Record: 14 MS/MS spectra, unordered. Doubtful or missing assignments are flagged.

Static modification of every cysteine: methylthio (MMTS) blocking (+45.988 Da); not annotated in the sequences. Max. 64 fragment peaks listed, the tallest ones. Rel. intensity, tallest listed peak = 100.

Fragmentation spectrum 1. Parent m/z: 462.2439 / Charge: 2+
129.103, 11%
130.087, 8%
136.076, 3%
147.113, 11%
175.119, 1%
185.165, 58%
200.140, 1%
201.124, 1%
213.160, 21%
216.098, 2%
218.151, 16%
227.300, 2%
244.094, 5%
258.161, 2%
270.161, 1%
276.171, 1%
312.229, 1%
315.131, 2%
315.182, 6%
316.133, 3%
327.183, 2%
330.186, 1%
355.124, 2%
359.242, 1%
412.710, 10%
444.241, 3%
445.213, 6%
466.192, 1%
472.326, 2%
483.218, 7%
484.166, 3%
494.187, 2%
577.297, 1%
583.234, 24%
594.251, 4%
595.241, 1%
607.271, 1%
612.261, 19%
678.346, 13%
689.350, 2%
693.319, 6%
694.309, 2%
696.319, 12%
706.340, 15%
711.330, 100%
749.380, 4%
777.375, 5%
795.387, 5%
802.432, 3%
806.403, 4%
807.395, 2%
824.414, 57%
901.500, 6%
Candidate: VLVENEAK and a sodium ion in place of a proton (+21.982 Da), position not fixed by the fragments [high, 90%]
Matched peaks: [(147.113, "y1 +K"), (218.151, "y2 +A"), (483.218, "y4 +NE[+21.9819]"), (612.261, "y5 +E"), (711.330, "y6 +V"), (824.414, "y7 +L"), (412.710, "y7(2+)"), (213.160, "b2 +VL"), (312.229, "b3 +V"), (706.340, "b6 +ENE[+21.9819]"), (777.375, "b7 +A"), (129.103, "y1-H2O"), (130.087, "y1-NH3"), (200.140, "y2-H2O"), (201.124, "y2-NH3"), (466.192, "y4-NH3"), (594.251, "y5-H2O"), (693.319, "y6-H2O"), (694.309, "y6-NH3"), (806.403, "y7-H2O"), (807.395, "y7-NH3"), (185.165, "a2"), (678.346, "a6"), (749.380, "a7"), (216.098, "EN-CO internal"), (244.094, "EN internal"), (494.187, "VENE[+21.9819] internal")]

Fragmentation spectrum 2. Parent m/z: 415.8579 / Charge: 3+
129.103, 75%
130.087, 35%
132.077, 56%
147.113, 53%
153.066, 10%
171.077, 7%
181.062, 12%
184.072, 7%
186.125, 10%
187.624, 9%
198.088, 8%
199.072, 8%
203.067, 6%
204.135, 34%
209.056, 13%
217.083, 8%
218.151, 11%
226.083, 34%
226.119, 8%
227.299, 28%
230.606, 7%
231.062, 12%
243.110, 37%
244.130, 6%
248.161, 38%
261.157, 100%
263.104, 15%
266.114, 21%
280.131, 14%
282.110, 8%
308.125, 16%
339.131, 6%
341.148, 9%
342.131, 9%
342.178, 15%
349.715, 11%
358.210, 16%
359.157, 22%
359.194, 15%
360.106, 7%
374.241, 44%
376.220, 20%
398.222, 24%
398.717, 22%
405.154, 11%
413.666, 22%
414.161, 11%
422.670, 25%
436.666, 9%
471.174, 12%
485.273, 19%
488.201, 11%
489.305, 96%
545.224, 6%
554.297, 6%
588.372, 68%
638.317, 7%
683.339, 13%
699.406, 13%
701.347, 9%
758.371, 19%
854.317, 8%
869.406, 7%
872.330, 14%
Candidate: KDDEGESE[-18.0106]LGGK [low, 55%]; KDDEGES[-18.0106]ELGGK [very low, 30%]; other [very low, 15%]
The doubt is over which residue is modified.
Matched peaks under the best match: [(147.113, "y1 +K"), (204.135, "y2 +G"), (261.157, "y3 +G"), (374.241, "y4 +L"), (187.624, "y4(2+)"), (485.273, "y5 +E[-18.0106]"), (701.347, "y7 +ES"), (758.371, "y8 +G"), (244.130, "b2 +KD"), (359.157, "b3 +D"), (488.201, "b4 +E"), (545.224, "b5 +G"), (872.330, "b8 +ESE[-18.0106]"), (436.666, "b8(2+)"), (129.103, "y1-H2O"), (130.087, "y1-NH3"), (186.125, "y2-H2O"), (554.297, "y6-H2O"), (683.339, "y7-H2O"), (869.406, "y9-H2O"), (226.119, "b2-H2O"), (341.148, "b3-H2O"), (342.131, "b3-NH3"), (171.077, "b3-H2O(2+)"), (471.174, "b4-NH3"), (854.317, "b8-H2O"), (360.106, "DDE internal")]

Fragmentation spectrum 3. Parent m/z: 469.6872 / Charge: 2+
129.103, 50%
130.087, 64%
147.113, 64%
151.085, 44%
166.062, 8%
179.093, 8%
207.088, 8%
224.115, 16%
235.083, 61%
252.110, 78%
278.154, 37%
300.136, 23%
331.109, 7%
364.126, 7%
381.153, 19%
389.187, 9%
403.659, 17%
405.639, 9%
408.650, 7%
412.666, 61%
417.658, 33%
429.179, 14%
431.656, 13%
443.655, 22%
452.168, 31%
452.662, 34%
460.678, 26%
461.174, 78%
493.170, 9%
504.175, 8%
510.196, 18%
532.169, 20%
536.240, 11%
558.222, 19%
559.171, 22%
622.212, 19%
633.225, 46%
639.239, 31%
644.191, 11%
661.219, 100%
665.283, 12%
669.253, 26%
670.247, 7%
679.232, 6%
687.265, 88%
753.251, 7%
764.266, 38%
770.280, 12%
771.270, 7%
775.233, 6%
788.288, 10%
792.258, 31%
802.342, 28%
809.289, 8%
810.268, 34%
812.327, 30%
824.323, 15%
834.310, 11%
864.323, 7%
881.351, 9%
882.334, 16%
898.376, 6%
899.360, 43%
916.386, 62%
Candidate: NHEEEMK + a sodium ion in place of a proton (+21.982 Da) (site open) [high, 90%]
Protein match: Keratin, type I cytoskeletal 10 (KRT10, P13645)
Matched peaks: [(147.113, "y1 +K"), (278.154, "y2 +M"), (429.179, "y3 +E[+21.9819]"), (558.222, "y4 +E"), (687.265, "y5 +E"), (824.323, "y6 +H"), (412.666, "y6(2+)"), (252.110, "b2 +NH"), (381.153, "b3 +E"), (510.196, "b4 +E"), (661.219, "b5 +E[+21.9819]"), (792.258, "b6 +M"), (129.103, "y1-H2O"), (130.087, "y1-NH3"), (669.253, "y5-H2O"), (403.659, "y6-H2O(2+)"), (235.083, "b2-NH3"), (364.126, "b3-NH3"), (493.170, "b4-NH3"), (644.191, "b5-NH3"), (775.233, "b6-NH3"), (224.115, "a2"), (633.225, "a5"), (764.266, "a6"), (460.678, "p-H2O(2+)"), (461.174, "p-NH3(2+)")]

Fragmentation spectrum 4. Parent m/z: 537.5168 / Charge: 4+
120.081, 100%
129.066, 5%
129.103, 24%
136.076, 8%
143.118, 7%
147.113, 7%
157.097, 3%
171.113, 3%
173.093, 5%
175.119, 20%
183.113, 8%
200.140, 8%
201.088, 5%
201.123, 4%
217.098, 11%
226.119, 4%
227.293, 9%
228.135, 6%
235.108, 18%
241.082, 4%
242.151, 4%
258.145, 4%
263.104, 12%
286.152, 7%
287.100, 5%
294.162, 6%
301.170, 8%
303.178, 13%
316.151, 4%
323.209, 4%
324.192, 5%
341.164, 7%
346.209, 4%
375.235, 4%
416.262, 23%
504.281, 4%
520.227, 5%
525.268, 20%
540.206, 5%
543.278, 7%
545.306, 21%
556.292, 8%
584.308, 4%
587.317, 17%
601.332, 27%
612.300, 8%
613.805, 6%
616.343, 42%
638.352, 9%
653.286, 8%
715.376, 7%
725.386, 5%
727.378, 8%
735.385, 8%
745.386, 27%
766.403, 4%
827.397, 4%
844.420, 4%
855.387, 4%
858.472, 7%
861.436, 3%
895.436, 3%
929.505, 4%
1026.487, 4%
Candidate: FDN[+0.9840]GNKPGKEEALEAEIQR at M+1 [moderate, 75%]; FDNGN[+0.9840]KPGKEEALEAEIQR at M+1 [very low, 15%]
Matched peaks under the best match: [(175.119, "y1 +R"), (303.178, "y2 +Q"), (416.262, "y3 +I"), (545.306, "y4 +E"), (616.343, "y5 +A"), (745.386, "y6 +E"), (858.472, "y7 +L"), (929.505, "y8 +A"), (735.385, "y13(2+)"), (263.104, "b2 +FD"), (286.152, "y2-NH3"), (727.378, "y6-H2O"), (235.108, "a2"), (173.093, "EA-CO internal"), (201.088, "EA internal"), (242.151, "IQ internal"), (258.145, "KE internal"), (287.100, "N[+0.9840]GN internal"), (612.300, "PGKEEA internal"), (120.081, "imm. F")]

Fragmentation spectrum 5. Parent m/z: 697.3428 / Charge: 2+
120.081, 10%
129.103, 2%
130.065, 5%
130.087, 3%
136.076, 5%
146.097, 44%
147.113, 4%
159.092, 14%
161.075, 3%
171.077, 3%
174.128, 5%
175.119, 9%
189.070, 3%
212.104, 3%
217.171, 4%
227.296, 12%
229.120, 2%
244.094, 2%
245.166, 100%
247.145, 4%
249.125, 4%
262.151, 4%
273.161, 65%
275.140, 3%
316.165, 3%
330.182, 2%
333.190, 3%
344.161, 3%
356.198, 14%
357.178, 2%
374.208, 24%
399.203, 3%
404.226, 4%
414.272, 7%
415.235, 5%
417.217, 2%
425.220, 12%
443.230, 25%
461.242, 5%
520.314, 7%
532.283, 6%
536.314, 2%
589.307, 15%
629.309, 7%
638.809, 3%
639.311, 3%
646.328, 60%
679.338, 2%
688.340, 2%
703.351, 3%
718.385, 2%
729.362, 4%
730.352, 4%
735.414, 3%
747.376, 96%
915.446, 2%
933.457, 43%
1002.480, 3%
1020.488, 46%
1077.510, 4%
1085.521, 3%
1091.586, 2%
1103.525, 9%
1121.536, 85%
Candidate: [+26.0157]-VFTSWTGGGAAASR [moderate, 75%]; other [very low, 25%]
Matched peaks: [(175.119, "y1 +R"), (262.151, "y2 +S"), (333.190, "y3 +A"), (404.226, "y4 +A"), (532.283, "y6 +GA"), (589.307, "y7 +G"), (646.328, "y8 +G"), (747.376, "y9 +T"), (933.457, "y10 +W"), (1020.488, "y11 +S"), (1121.536, "y12 +T"), (273.161, "b2 +[+26.0157]-VF"), (374.208, "b3 +T"), (461.242, "b4 +S"), (316.165, "y3-NH3"), (729.362, "y9-H2O"), (915.446, "y10-H2O"), (1002.480, "y11-H2O"), (1103.525, "y12-H2O"), (356.198, "b3-H2O"), (443.230, "b4-H2O"), (629.309, "b5-H2O"), (730.352, "b6-H2O"), (245.166, "a2"), (688.340, "p-H2O(2+)"), (249.125, "FT internal"), (120.081, "imm. F"), (159.092, "imm. W")]

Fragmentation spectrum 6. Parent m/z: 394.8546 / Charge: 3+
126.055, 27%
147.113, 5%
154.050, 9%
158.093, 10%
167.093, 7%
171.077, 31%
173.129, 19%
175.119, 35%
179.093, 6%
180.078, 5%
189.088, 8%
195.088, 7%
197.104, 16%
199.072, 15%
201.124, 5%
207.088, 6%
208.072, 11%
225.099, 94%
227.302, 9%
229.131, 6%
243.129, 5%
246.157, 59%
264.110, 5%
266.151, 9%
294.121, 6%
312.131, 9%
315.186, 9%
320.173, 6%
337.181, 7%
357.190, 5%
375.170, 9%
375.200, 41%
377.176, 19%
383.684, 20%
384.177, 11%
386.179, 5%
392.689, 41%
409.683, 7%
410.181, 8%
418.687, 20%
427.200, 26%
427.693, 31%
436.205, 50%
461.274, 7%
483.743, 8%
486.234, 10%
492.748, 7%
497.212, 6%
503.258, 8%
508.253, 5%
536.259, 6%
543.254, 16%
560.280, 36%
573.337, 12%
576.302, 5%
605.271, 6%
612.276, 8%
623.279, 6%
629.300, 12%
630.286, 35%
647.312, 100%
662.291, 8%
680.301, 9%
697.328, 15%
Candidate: [-18.0106]-ESLSHSGQEAR [high, 90%]
Calculated mass: 1181.5425 Da
Mass error: -0.5 ppm
Stretches of unproven order: none
Matched peaks: [(175.119, "y1 +R"), (246.157, "y2 +A"), (375.200, "y3 +E"), (503.258, "y4 +Q"), (560.280, "y5 +G"), (647.312, "y6 +S"), (392.689, "y7(2+) +H"), (436.205, "y8(2+) +S"), (492.748, "y9(2+) +L"), (536.259, "y10(2+) +S"), (199.072, "b2 +[-18.0106]-ES"), (623.279, "b6"), (680.301, "b7 +G"), (158.093, "y1-NH3"), (229.131, "y2-NH3"), (357.190, "y3-H2O"), (486.234, "y4-NH3"), (243.129, "y4-H2O(2+)"), (543.254, "y5-NH3"), (629.300, "y6-H2O"), (630.286, "y6-NH3"), (383.684, "y7-H2O(2+)"), (384.177, "y7-NH3(2+)"), (427.200, "y8-H2O(2+)"), (427.693, "y8-NH3(2+)"), (483.743, "y9-H2O(2+)"), (605.271, "b6-H2O"), (662.291, "b7-H2O"), (171.077, "a2"), (173.129, "SL-CO internal"), (197.104, "SH-CO internal"), (201.124, "SL internal"), (207.088, "SH-H2O internal"), (225.099, "SH internal"), (294.121, "SHS-H2O internal"), (312.131, "SHS internal"), (410.181, "HSGQ internal")]

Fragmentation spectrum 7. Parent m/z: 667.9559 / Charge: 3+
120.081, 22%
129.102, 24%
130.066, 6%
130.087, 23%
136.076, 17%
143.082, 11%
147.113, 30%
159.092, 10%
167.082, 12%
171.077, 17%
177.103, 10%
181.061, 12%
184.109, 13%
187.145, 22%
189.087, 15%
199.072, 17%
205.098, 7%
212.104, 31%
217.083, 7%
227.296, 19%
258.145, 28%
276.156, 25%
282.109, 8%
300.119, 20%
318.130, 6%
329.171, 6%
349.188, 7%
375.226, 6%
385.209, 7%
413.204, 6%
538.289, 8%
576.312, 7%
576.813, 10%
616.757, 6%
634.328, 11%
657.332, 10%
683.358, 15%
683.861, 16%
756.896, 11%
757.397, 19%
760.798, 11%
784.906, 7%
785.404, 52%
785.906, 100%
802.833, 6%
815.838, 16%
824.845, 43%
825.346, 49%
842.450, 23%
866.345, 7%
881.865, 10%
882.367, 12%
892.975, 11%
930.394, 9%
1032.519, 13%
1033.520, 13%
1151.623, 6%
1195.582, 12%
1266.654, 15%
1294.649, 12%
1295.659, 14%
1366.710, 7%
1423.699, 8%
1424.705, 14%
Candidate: AAPNPFGDAFQGPEMWTK + a potassium ion in place of a proton (+37.956 Da) (site open) [low, 40%]; other [low, 60%]
Matched peaks: [(147.113, "y1 +K"), (824.845, "y14(2+)"), (881.865, "y15(2+) +N"), (930.394, "y16(2+) +P"), (143.082, "b2 +AA"), (129.102, "y1-H2O"), (130.087, "y1-NH3"), (815.838, "y14-H2O(2+)"), (120.081, "imm. F"), (159.092, "imm. W"), (825.346, "y14(2+)+i"), (882.367, "y15(2+)+i")]

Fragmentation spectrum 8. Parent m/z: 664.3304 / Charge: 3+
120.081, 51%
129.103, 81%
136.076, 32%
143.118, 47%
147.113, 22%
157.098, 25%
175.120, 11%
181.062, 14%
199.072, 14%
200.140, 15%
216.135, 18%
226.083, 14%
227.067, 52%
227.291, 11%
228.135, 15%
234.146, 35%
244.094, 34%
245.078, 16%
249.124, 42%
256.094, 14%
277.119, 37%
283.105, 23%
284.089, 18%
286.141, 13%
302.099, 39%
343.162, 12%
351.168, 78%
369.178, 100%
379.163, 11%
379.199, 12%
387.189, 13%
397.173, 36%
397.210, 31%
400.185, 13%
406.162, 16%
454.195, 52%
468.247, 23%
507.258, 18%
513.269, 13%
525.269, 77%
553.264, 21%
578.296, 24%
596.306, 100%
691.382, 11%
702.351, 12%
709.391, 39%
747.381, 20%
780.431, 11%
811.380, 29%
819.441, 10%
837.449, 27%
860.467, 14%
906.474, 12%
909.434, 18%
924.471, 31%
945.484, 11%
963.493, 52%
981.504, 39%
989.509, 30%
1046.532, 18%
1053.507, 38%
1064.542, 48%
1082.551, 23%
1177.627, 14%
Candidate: EDGIGVENLTGS[-18.0106]GAIAGAYSK [low, 55%]; EDGIGVENLT[-18.0106]GSGAIAGAYSK [very low, 30%]; other [very low, 15%]
The doubt is over which residue is modified.
Matched peaks under the best match: [(147.113, "y1 +K"), (234.146, "y2 +S"), (397.210, "y3 +Y"), (468.247, "y4 +A"), (525.269, "y5 +G"), (596.306, "y6 +A"), (709.391, "y7 +I"), (780.431, "y8 +A"), (837.449, "y9 +G"), (906.474, "y10 +S[-18.0106]"), (963.493, "y11 +G"), (1064.542, "y12 +T"), (1177.627, "y13 +L"), (245.078, "b2 +ED"), (302.099, "b3 +G"), (129.103, "y1-H2O"), (216.135, "y2-H2O"), (379.199, "y3-H2O"), (507.258, "y5-H2O"), (578.296, "y6-H2O"), (691.382, "y7-H2O"), (819.441, "y9-H2O"), (945.484, "y11-H2O"), (1046.532, "y12-H2O"), (702.351, "y15-NH3(2+)"), (227.067, "b2-H2O"), (284.089, "b3-H2O"), (397.173, "b4-H2O"), (454.195, "b5-H2O"), (553.264, "b6-H2O"), (909.434, "b9-H2O"), (157.098, "GV internal"), (200.140, "NL-CO internal"), (226.083, "EN-H2O internal"), (228.135, "NL internal"), (244.094, "EN internal"), (286.141, "DGI internal"), (343.162, "VEN internal"), (379.163, "GAYS internal"), (400.185, "GVEN internal"), (136.076, "imm. Y")]

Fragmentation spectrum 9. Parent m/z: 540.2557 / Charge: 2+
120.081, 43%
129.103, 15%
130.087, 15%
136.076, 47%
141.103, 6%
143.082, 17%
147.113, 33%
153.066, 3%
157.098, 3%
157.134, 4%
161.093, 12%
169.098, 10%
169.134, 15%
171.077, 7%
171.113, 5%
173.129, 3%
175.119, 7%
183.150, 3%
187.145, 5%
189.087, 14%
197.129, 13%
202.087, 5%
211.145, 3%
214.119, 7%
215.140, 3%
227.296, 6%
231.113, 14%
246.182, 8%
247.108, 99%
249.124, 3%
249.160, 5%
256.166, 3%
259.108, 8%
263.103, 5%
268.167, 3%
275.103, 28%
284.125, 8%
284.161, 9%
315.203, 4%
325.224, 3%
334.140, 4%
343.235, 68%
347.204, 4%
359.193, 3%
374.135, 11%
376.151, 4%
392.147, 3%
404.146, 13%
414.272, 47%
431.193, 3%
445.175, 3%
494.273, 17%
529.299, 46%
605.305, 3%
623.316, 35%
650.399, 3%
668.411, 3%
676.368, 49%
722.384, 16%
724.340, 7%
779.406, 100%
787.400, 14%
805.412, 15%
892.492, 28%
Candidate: [-18.0106]-EYEFDAPVK [moderate, 75%]; other [very low, 25%]
Matched peaks: [(147.113, "y1 +K"), (246.182, "y2 +V"), (343.235, "y3 +P"), (414.272, "y4 +A"), (529.299, "y5 +D"), (676.368, "y6 +F"), (805.412, "y7 +E"), (275.103, "b2 +[-18.0106]-EY"), (404.146, "b3 +E"), (129.103, "y1-H2O"), (130.087, "y1-NH3"), (325.224, "y3-H2O"), (787.400, "y7-H2O"), (247.108, "a2"), (376.151, "a3"), (141.103, "AP-CO internal"), (169.098, "AP internal"), (169.134, "PV-CO internal"), (197.129, "PV internal"), (263.103, "FD internal"), (268.167, "APV internal"), (284.125, "DAP internal"), (334.140, "FDA internal"), (374.135, "EFD-H2O internal"), (392.147, "EFD internal"), (431.193, "FDAP internal"), (120.081, "imm. F"), (136.076, "imm. Y")]

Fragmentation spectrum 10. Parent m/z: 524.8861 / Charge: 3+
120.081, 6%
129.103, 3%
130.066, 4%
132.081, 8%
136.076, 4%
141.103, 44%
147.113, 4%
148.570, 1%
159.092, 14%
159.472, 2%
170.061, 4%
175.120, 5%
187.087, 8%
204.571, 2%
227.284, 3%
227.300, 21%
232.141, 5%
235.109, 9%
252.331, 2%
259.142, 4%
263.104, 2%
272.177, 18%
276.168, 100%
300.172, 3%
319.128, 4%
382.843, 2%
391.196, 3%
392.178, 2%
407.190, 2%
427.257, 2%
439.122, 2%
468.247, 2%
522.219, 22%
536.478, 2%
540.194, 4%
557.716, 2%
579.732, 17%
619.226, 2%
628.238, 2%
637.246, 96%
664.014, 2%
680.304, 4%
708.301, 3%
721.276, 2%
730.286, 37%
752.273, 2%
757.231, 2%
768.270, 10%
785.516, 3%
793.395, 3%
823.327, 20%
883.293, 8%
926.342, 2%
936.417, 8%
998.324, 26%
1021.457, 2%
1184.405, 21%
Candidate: LWDDGVIDPCDTR with a sodium ion in place of a proton (+21.982 Da) (unlocalised) [high, 90%]
Matched peaks: [(175.120, "y1 +R"), (276.168, "y2 +T"), (391.196, "y3 +D"), (540.194, "y4 +C"), (637.246, "y5 +P"), (319.128, "y5(2+)"), (752.273, "y6 +D"), (1021.457, "y9 +GVI"), (579.732, "y10(2+) +D[+21.9819]"), (730.286, "y12(2+) +WD"), (300.172, "b2 +LW"), (708.301, "b6"), (936.417, "b8 +ID"), (259.142, "y2-NH3"), (628.238, "y11-H2O(2+)"), (721.276, "y12-H2O(2+)"), (272.177, "a2"), (680.304, "a6"), (407.190, "D[+21.9819]GVI internal"), (439.122, "WDD[+21.9819] internal"), (159.092, "imm. W")]

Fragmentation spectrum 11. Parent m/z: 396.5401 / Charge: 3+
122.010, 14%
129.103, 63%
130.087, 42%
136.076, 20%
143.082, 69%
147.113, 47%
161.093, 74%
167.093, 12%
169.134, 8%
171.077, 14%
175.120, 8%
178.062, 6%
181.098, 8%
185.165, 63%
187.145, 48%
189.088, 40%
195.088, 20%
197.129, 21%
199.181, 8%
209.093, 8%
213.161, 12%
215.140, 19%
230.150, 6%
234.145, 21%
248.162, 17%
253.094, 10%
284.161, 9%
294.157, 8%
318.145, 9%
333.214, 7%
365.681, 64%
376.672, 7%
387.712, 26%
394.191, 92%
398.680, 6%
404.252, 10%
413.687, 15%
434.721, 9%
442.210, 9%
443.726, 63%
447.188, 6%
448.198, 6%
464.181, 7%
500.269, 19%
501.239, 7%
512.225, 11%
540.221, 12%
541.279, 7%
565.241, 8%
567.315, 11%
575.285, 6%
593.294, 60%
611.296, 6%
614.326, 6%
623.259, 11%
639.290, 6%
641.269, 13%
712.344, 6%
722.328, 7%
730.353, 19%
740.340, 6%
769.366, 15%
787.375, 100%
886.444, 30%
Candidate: STLVGHDT[-18.0106]FTK [low, 55%]; STLVGHD[-18.0106]TFTK [very low, 30%]; other [very low, 15%]
The doubt is over which residue is modified.
Protein match: Streptavidin (P22629)
Matched peaks under the best match: [(147.113, "y1 +K"), (248.162, "y2 +T"), (593.294, "y5 +DT[-18.0106]F"), (730.353, "y6 +H"), (365.681, "y6(2+)"), (787.375, "y7 +G"), (394.191, "y7(2+)"), (886.444, "y8 +V"), (443.726, "y8(2+)"), (500.269, "y9(2+) +L"), (189.088, "b2 +ST"), (129.103, "y1-H2O"), (130.087, "y1-NH3"), (230.150, "y2-H2O"), (575.285, "y5-H2O"), (712.344, "y6-H2O"), (769.366, "y7-H2O"), (434.721, "y8-H2O(2+)"), (171.077, "b2-H2O"), (284.161, "b3-H2O"), (161.093, "a2"), (167.093, "GH-CO internal"), (185.165, "LV-CO internal"), (187.145, "TL-CO internal"), (195.088, "GH internal"), (197.129, "TL-H2O internal"), (213.161, "LV internal"), (215.140, "TL internal"), (253.094, "HD internal"), (294.157, "VGH internal"), (447.188, "DT[-18.0106]FT internal")]

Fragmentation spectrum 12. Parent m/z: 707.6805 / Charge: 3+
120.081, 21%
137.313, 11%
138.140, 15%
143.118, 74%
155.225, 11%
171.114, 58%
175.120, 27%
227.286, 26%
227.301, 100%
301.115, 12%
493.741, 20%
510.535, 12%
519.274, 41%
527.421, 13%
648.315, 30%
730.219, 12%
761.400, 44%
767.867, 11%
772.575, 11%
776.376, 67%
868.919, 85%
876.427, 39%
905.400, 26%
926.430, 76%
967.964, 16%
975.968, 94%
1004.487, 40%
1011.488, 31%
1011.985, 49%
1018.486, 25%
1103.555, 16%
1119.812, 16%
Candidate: VAVDGQPESIVQDIENMVR plus a sodium ion in place of a proton (+21.982 Da), site not determined [high, 90%]
Matched peaks: [(175.120, "y1 +R"), (519.274, "y4 +NMV"), (648.315, "y5 +E"), (761.400, "y6 +I"), (876.427, "y7 +D"), (1004.487, "y8 +Q"), (1103.555, "y9 +V"), (776.376, "y13(2+)"), (868.919, "y15(2+) +GQ"), (926.430, "y16(2+) +D"), (975.968, "y17(2+) +V"), (1011.488, "y18(2+) +A"), (171.114, "b2 +VA"), (905.400, "b9"), (1018.486, "b10 +I"), (493.741, "y8-H2O(2+)"), (767.867, "y13-NH3(2+)"), (143.118, "a2"), (301.115, "DGQ internal"), (1011.985, "y18(2+)+i")]

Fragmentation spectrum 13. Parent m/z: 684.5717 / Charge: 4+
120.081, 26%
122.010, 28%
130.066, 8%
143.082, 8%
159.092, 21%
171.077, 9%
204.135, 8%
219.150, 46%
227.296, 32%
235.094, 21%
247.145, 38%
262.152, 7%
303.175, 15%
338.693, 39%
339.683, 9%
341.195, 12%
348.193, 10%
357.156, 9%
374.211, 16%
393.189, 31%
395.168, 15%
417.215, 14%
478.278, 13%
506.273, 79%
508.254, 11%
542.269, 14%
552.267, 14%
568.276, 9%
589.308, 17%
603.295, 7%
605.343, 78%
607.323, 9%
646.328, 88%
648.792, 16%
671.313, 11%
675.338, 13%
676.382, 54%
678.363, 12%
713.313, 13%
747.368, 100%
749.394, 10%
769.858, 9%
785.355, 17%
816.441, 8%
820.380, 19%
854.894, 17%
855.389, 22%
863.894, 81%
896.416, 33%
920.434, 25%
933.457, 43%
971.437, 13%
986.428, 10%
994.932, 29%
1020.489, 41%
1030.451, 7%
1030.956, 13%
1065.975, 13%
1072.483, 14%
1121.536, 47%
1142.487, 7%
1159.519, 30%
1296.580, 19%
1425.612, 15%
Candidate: [+26.0157]-HSAALVAACISTIEHSTWNESNHGK [low, 45%]; other [low, 55%]
Matched peaks: [(204.135, "y2 +GK"), (341.195, "y3 +H"), (542.269, "y5 +SN"), (671.313, "y6 +E"), (785.355, "y7 +N"), (971.437, "y8 +W"), (1072.483, "y9 +T"), (1159.519, "y10 +S"), (1296.580, "y11 +H"), (648.792, "y11(2+)"), (1425.612, "y12 +E"), (713.313, "y12(2+)"), (769.858, "y13(2+) +I"), (820.380, "y14(2+) +T"), (863.894, "y15(2+) +S"), (920.434, "y16(2+) +I"), (994.932, "y17(2+) +C"), (1030.451, "y18(2+) +A"), (1065.975, "y19(2+) +A"), (393.189, "b4"), (506.273, "b5 +L"), (605.343, "b6 +V"), (303.175, "b6(2+)"), (676.382, "b7 +A"), (338.693, "b7(2+)"), (374.211, "b8(2+) +A"), (896.416, "b9 +C"), (1142.487, "y10-NH3"), (854.894, "y15-H2O(2+)"), (855.389, "y15-NH3(2+)"), (986.428, "y17-NH3(2+)"), (478.278, "a5"), (143.082, "AA internal"), (159.092, "imm. W"), (1030.956, "y18(2+)+i")]

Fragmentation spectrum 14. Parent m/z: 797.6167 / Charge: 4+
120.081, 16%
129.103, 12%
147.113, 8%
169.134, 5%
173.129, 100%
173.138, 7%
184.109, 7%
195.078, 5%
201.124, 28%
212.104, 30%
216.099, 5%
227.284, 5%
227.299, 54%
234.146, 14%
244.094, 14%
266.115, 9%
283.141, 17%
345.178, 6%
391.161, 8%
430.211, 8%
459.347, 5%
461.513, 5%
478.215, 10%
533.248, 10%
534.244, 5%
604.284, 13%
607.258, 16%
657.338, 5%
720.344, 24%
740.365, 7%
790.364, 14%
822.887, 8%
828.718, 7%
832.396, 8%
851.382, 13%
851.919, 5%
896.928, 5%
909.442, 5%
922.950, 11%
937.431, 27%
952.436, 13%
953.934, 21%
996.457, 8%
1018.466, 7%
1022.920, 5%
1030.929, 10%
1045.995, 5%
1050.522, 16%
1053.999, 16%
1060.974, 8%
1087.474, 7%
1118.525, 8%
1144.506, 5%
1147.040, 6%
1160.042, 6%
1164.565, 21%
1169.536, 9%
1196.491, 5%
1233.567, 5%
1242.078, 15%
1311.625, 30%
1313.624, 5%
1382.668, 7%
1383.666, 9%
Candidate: TVNEFNPVIIPSNGPLNFDETMIEDESK, carrying a calcium ion in place of two protons (+37.947 Da) at an undetermined site [low, 40%]; other [low, 60%]
Matched peaks: [(147.113, "y1 +K"), (234.146, "y2 +S"), (478.215, "y4 +DE"), (607.258, "y5 +E"), (720.344, "y6 +I"), (851.382, "y7 +M"), (952.436, "y8 +T"), (1030.929, "y18(2+)"), (1087.474, "y19(2+) +I"), (1242.078, "y22(2+) +PVI"), (201.124, "b2 +TV"), (129.103, "y1-H2O"), (345.178, "y3-H2O"), (1233.567, "y22-NH3(2+)"), (173.129, "a2"), (391.161, "NEF internal"), (120.081, "imm. F")]

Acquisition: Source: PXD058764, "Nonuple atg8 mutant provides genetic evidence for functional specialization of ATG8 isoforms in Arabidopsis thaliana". Source species: Arabidopsis thaliana. The sample: strain: Col-0; material: seedlings, 7-day-old; extract: streptavidin pull-down of biotinylated proteins, on-bead trypsin digest. Digestion was done with trypsin. The mass spectrometer used was Orbitrap Exploris 480, with HCD as the fragmentation method.